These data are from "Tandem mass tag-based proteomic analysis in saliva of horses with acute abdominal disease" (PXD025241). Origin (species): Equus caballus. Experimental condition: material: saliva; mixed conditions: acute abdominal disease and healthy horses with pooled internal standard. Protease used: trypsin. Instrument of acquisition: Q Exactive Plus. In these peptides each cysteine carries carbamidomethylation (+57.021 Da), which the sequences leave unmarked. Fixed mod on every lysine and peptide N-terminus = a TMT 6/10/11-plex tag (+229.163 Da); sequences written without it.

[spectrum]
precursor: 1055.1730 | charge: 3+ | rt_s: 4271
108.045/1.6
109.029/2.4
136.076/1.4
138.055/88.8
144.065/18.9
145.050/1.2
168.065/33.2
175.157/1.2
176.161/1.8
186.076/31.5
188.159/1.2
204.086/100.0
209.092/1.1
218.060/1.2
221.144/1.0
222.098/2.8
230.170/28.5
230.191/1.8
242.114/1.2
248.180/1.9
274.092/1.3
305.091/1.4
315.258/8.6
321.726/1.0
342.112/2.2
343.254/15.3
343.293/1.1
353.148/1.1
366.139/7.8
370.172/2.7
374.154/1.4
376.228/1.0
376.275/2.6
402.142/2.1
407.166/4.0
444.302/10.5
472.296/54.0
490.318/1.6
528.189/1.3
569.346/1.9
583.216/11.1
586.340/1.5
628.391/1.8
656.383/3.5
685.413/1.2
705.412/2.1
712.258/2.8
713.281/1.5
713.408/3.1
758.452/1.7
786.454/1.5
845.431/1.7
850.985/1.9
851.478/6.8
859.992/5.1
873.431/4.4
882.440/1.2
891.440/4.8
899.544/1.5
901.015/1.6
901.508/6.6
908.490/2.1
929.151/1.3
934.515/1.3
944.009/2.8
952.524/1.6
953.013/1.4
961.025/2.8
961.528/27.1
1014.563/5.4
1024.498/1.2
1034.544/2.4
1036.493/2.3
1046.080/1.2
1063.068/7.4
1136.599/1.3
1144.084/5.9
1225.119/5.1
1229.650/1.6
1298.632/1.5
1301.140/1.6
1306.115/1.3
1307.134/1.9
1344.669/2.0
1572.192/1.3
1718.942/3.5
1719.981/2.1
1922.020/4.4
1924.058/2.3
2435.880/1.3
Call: LENSLLDSQN[Glycan:HexNAc4Hex3Fuc1]K (very likely)
Modifications: an N-glycan of composition HexNAc4Hex3Fuc1 on N10 | Chemical formula: C124[13C]8H221N21[15N]2O64 | Share of listed intensity explained: 77% | Bonds covered: 8 of 10 | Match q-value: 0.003
Peak labels: 204.086 (HexNAc) | 138.055 (HexNAc fragment) | 472.296 (b(2)) | 168.065 (HexNAc-2H2O) | 186.076 (HexNAc-H2O) | 230.170 (intact tag) | 961.528 (Y1 2+) | 144.065 (HexNAc fragment) | 343.254 (b(1)) | 444.302 (a(2)) | 315.258 (a(1)) | 366.139 (HexHexNAc) | 1063.068 (Y2 2+) | 1144.084 (Y3 2+) | 1014.563 (b(7)) | 859.992 (Y0 2+) | 1225.119 (Y4 2+) | 376.275 (y(1)) | 1034.544 (Y1+Fuc 2+) | 705.412 (y(4)) | 490.318 (y(2)) | 1229.650 (b(9)) | 786.454 (b(5)) | 899.544 (b(6)) | 586.340 (b(3)) | 528.189 (Hex2HexNAc)